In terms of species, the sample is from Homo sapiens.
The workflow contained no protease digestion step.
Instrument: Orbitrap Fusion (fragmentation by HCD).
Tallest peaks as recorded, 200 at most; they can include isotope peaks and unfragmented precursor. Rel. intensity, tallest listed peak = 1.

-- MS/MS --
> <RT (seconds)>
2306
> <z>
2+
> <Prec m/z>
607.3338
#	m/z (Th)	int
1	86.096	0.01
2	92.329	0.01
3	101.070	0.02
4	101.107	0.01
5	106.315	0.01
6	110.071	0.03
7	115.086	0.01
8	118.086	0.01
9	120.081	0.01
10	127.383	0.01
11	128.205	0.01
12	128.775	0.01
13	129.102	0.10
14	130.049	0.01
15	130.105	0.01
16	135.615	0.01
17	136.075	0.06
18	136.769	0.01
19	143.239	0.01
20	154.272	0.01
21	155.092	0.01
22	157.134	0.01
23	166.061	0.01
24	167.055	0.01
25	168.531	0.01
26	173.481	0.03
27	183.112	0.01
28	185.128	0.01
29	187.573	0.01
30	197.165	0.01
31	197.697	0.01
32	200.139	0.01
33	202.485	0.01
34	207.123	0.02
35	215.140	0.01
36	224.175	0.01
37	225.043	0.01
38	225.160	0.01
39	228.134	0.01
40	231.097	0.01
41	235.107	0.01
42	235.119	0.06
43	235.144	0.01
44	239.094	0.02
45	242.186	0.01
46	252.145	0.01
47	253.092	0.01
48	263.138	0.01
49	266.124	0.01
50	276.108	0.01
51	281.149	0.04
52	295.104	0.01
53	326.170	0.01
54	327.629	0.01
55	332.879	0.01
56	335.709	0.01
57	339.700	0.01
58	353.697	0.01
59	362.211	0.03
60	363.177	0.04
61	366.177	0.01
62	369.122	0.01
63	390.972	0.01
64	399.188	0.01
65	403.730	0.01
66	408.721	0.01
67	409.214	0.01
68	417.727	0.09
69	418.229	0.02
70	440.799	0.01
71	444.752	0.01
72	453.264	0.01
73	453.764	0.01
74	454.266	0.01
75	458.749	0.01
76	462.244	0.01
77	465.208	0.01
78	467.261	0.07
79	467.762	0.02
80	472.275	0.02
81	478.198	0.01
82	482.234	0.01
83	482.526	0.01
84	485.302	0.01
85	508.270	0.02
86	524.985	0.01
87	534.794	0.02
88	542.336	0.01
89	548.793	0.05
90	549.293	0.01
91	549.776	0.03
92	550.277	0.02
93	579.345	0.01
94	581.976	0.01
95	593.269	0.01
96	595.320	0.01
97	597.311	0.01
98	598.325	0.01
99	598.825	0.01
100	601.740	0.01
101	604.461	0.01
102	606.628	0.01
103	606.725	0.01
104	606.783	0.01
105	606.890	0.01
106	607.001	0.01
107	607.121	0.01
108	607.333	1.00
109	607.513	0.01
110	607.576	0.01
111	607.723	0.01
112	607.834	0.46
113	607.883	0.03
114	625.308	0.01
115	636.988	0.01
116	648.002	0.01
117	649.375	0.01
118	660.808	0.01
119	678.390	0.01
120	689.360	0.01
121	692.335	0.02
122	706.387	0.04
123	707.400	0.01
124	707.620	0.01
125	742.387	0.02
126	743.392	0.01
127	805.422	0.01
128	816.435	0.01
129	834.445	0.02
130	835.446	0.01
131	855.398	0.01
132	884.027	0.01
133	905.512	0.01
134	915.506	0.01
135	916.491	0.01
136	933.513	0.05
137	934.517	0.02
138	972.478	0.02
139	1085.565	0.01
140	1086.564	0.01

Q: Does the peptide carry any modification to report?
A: None to report.

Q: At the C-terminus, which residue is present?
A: V = valine.

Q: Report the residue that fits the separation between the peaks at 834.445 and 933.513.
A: The spacing of 99.068 matches valine (V), whose residue mass is 99.068.

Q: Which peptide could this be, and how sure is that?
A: KLTEPHQVYV - confident

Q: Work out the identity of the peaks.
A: 607.33 -> precursor++ | 417.73 -> b7++ | 467.26 -> b8++ | 235.12 -> internal PH | 136.08 -> immonium Y | 933.51 -> b8+ | 548.79 -> b9++ | 281.15 -> y2+ | 706.39 -> b6+ | 363.18 -> internal PHQ | 110.07 -> immonium H | 101.07 -> immonium Q | 508.27 -> y4+ | 742.39 -> y6+ | 418.23 -> b7++ iso1 | 467.76 -> b8++ iso1 | 834.45 -> b7+ | 472.28 -> b4+ | 972.48 -> y8+ | 934.52 -> b8+ iso1 | 207.12 -> internal PH-CO | 353.70 -> b6++ | 549.29 -> b9++ iso1 | 86.10 -> immonium L/I | 266.12 -> internal HQ | 462.24 -> internal PHQV | 409.21 -> b7-NH3++ | 458.75 -> b8-NH3++ | 598.33 -> precursor-H2O++ | 916.49 -> b8-NH3+ | 224.18 -> b2-H2O+ | 225.16 -> b2-NH3+ | 915.51 -> b8-H2O+ | 242.19 -> b2+ | 231.10 -> internal TE | 228.13 -> internal QV | 598.83 -> precursor-H2O++ iso1 | 1085.57 -> y9+ | 678.39 -> a6+ | 408.72 -> b7-H2O++ | 835.45 -> b7+ iso1 | 625.31 -> internal PHQVY | 465.21 -> internal TEPH | 101.11 -> a1+ | 743.39 -> y6+ iso1 | 816.44 -> b7-H2O+ | 1086.56 -> y9+ iso1 | 689.36 -> b6-NH3+ | 263.14 -> y2-H2O+ | 200.14 -> internal QV-CO | 215.14 -> internal LT | 118.09 -> y1+

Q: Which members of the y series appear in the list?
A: y1, y2, y4, y6, y8 and y9.

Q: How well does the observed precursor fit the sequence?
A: Theory gives m/z 607.3324; the error is then +2.3 ppm.

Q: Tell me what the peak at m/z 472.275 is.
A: The m/z 472.275 peak is b4+, meaning the first 4 residues (KLTE), charge 1+.

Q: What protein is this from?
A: Origin recognition complex subunit 1 (ORC1, Q13415), residues 572 to 581.